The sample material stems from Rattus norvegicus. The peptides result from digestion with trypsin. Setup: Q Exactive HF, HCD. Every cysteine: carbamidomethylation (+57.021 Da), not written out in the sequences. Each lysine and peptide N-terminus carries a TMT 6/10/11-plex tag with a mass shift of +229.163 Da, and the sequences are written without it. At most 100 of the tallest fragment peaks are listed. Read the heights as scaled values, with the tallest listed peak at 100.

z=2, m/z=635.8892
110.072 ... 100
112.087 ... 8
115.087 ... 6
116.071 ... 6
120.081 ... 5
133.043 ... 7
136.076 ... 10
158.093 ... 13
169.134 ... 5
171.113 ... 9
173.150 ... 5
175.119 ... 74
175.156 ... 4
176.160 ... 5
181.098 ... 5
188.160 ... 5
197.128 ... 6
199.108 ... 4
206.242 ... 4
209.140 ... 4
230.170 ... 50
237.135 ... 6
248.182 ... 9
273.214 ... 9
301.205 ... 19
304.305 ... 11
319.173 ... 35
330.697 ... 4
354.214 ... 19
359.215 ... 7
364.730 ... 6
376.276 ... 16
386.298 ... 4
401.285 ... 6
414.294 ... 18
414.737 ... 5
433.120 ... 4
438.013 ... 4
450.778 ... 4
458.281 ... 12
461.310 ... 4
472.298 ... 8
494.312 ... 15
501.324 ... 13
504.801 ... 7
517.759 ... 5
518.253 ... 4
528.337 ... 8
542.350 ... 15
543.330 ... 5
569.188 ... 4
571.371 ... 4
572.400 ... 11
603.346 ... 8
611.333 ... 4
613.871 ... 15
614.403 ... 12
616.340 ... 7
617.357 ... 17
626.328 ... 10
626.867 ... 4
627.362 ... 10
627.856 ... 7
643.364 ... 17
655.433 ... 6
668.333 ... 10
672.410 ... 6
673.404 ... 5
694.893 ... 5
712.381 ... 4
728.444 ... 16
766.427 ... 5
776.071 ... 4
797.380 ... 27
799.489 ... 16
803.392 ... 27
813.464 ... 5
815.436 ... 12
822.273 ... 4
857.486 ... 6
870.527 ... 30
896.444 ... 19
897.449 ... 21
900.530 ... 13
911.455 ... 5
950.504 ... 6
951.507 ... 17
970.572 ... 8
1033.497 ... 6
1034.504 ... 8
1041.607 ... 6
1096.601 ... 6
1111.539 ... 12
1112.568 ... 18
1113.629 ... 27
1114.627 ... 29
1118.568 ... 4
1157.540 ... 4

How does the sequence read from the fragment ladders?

The precursor is at m/z 635.8892, its charge is 2+, and its neutral mass is 1269.764 Da.

y ladder from the C-terminus, baseline water + proton = 19.018:
y1 175.119: +156.101 = R
y? 616.340: +441.221 = an unresolved gap
y? 857.486: +241.146 = possibly L/I + Q (order not shown)
y? 970.572: +113.086 = L/I
The gap from the last y ion to the whole peptide (MH+) is 300.20, which corresponds to A with the terminal +229.16

Take a proton (1.007) as the start and read the b series from the N-terminus:
b1 301.205: +300.198 = A with the terminal +229.16
b2 414.294: +113.089 = L/I
b3 542.350: +128.056 = Q
b4 655.433: +113.083 = L/I
b6 799.489: +144.056 = possibly G + S (order not shown)
b7 900.530: +101.041 = T
Difference between MH+ less water and the last b ion: 352.23 = an unresolved gap

b 900.530 plus y 175.119 differs from the neutral mass plus two protons by 196.13 = possibly P + V (order not shown)

So far the sequence reads ALQL[144.056]T[196.13]R, with masses in place of the unread parts. I and L are not distinguished.

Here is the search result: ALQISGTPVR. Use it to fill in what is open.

144.056 = SG (calculated 144.053)
196.13 = PV (calculated 196.121)
Calculated mass 1269.761 Da; observed 1269.764 Da.

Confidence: confident
Annotation: 175.119 = y1, 230.170 = cleaved tag, 354.214 = y3-NH3, 301.205 = b1, 414.294 = b2, 799.489 = b6, 542.350 = b3, 158.093 = y1-NH3, 900.530 = b7, 273.214 = a1, 970.572 = y9, 112.087 = immonium R-NH3, 616.340 = y6, 655.433 = b4, 857.486 = y8, 386.298 = a2
Apparently also in the isolation window: ELSLYDGSR/2 at m/z 634.84, with 319.173 = y3, 472.298 = b2, 672.410 = b4, 797.380 = y7, 950.504 = b6